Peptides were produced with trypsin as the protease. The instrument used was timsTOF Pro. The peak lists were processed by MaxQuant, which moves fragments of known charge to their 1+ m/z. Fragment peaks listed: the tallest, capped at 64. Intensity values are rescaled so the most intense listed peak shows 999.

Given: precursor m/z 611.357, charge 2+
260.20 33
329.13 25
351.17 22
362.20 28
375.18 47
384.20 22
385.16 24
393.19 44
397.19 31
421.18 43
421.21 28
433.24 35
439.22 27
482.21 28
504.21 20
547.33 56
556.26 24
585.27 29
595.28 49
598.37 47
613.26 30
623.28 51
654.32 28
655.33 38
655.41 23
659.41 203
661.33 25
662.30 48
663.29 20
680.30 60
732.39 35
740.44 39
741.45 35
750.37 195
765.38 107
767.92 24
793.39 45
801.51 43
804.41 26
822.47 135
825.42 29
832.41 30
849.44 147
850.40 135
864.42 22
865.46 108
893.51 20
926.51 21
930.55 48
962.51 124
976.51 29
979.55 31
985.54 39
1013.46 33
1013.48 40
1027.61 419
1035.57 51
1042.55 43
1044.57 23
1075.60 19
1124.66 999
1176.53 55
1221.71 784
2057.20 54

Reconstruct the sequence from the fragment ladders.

Precursor neutral mass is 1220.699 Da (m/z 611.357, charge state 2+).

Take water plus a proton (19.018) as the start and read the y series from the C-terminus:
y2 260.20: +241.18 = possibly K + L/I
y ion 801.51: +541.31 = an unassigned stretch
y ion 930.55: +129.04 = E
y ion 1027.61: +97.06 = P
y ion 1124.66: +97.05 = P
Going from the last y ion to the whole peptide (MH+): 97.05 = P

b series from the N-terminal end, starting value H+ (1.007):
b ion 421.21: +420.20 = an unassigned stretch
b ion 750.37: +329.16 = an unassigned stretch
b ion 849.44: +99.07 = V
b ion 962.51: +113.07 = L/I
b ion 1075.60: +113.09 = L/I
What remains between the final b ion and the whole peptide (MH+, less water)? 128.10 = K

Putting the steps together: PPPE<329.16>VLLK. This is not a full sequence. Mass does not tell L from I, so L stands for either.

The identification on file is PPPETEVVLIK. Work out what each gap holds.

Gap 329.16 -> TEV (329.159)
Calculated mass 1220.702 Da; observed 1220.699 Da.

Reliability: very high, 99%
Marked peaks:
260.20 → y2
801.51 → y7
930.55 → y8
1027.61 → y9
1124.66 → y10
421.21 → b4
750.37 → b7
849.44 → b8
962.51 → b9
1075.60 → b10
1221.71 → parent
655.33 → int. PETEVV